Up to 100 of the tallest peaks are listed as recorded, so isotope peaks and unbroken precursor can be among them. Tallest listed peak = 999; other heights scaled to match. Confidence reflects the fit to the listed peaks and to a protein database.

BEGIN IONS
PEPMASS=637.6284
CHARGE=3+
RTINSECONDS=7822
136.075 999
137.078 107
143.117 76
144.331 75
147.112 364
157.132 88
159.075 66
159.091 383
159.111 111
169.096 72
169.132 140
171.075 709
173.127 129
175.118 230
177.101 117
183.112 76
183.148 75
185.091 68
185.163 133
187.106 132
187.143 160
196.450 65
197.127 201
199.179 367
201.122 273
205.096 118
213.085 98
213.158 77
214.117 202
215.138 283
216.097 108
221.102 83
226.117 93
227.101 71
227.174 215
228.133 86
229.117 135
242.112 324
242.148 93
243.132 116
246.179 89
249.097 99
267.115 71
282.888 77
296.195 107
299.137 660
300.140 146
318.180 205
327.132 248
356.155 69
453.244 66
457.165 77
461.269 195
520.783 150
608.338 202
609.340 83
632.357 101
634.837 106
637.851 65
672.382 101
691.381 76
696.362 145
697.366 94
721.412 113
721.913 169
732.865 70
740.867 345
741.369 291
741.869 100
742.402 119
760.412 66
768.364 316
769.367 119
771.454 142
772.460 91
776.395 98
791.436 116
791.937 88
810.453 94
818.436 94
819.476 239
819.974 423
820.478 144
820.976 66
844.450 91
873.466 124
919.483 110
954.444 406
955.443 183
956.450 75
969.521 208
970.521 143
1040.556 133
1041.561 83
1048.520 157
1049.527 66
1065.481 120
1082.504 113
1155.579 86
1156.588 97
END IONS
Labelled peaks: 147.112 (y1 +K), 246.179 (y2 +V), 461.269 (y4 +SQ), 608.338 (y5 +F), 768.364 (y6 +C(+57.02)), 954.444 (y7 +W), 1082.504 (y8 +Q), 171.075 (b2 +(+42.01)-AG), 242.112 (b3 +A), 299.137 (b4 +G), 356.155 (b5 +G), 1065.481 (y8-NH3), 214.117 (a3), 216.097 (int(GGT)), 159.091 (imm. W), 300.140 (b4 iso1), 609.340 (y5 iso1), 769.367 (y6 iso1), 955.443 (y7 iso1), 956.450 (y7 iso2)
Putative peptide: (+42.01)-AGAGGGTSDLQWC(+57.02)FSQVK
Confidence in the match: 99%
Molecular formula: C82H123N23O28S | Precursor mass error: +0.3 ppm | Intensity explained: 30% | Bond coverage: 11 of 17 | Source protein: Serine/threonine-protein phosphatase 2A 55 kDa regulatory subunit B (A0A671XV86) | Location: 2-19 | Species: Sparus aurata | Measured neutral mass: 1909.863 Da | Order not shown by the fragments: A1-G2, G6-L10, S15-Q16

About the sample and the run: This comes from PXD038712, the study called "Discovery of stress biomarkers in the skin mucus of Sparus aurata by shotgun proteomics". The sample derives from Sparus aurata. The digestion used trypsin. These spectra were measured on Q Exactive.